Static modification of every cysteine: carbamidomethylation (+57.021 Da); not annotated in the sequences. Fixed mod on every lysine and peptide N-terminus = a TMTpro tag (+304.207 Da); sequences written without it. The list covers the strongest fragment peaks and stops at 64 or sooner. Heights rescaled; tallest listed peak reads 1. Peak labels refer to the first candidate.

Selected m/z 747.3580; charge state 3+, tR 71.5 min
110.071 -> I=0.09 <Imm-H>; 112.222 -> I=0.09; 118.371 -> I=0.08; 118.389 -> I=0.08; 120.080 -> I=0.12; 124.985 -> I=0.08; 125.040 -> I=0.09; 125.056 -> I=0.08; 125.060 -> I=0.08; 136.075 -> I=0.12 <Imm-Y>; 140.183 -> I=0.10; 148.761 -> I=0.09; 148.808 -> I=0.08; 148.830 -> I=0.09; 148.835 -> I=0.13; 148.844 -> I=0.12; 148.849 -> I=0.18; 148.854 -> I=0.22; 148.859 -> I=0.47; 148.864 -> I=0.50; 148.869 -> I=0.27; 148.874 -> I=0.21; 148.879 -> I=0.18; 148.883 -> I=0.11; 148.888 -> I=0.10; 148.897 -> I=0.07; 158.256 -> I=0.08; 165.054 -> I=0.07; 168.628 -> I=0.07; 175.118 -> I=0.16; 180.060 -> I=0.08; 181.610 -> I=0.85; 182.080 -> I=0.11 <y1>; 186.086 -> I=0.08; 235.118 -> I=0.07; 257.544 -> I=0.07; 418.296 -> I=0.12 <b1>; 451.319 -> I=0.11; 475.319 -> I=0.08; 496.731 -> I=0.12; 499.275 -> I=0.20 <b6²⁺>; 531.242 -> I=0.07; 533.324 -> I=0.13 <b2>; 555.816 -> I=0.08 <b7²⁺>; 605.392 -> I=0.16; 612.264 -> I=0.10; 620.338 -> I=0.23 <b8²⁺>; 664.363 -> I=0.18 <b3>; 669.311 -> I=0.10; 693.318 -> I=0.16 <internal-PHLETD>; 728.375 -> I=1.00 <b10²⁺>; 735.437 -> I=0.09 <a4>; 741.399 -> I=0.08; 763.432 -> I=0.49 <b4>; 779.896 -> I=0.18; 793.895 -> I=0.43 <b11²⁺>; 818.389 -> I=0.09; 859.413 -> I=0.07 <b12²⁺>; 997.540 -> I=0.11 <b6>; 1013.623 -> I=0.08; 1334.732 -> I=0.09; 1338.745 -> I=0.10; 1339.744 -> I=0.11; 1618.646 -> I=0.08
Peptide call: LDMVPHLETDMMQGGVY [almost certain, 99%]
Formula: C91[13C]7H155N21[15N]2O30S3
Calculated mass: 2239.0648 Da
Precursor error: -5.6 ppm
Explained intensity: 35%
Backbone bonds with an ion: 11 of 16
Observed mass: 2239.052 Da
Termini: one end was not made by the enzyme
Order taken from the database: P5-H6, T9-D10, Q13-V16

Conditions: The sample was taken from Homo sapiens. The sample: material: Merkel cell carcinoma cells. Cleavage enzyme: trypsin. Fragmentation was carried out by HCD, with Orbitrap Eclipse as the instrument.